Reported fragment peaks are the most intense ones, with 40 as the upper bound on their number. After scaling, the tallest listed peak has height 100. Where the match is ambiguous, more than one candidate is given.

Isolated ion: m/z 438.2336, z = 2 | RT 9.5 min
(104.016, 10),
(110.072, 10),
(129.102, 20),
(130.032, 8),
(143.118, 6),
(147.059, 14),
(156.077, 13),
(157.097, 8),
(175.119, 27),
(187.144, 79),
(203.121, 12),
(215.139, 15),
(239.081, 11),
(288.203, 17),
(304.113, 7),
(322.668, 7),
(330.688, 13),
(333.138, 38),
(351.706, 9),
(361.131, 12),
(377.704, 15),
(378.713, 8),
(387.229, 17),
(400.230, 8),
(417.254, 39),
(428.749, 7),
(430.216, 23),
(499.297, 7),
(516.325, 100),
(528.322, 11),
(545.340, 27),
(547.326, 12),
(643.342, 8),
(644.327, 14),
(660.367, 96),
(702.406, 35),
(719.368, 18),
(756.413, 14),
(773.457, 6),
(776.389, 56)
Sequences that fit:
1. VGGDSTLAR | firm
PTMs: none | Molecular formula: C35H62N12O14 | Monoisotopic mass: 874.4508 Da | Matched intensity: 15% | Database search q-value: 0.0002 | Protein match: Heavy metal translocating P-type ATPase (Amuc_0876, B2UQH4) | Precursor neutral mass: 874.453 Da | Order not fixed by the main ion series: G3-A8
Peak annotations:
- a2+, 129.102
- b2+, 157.097
- y1+, 175.119
- y7+, 719.368
- y8+, 776.389

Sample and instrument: The sample was obtained from Akkermansia muciniphila ATCC BAA-835. Conditions of this sample: strain: MucT (ATCC BAA-835); material: cells; medium: basal medium; treatment: vehicle control; time: 12 h. enzyme=trypsin. Note that the data were acquired on Orbitrap Exploris 480 with HCD fragmentation.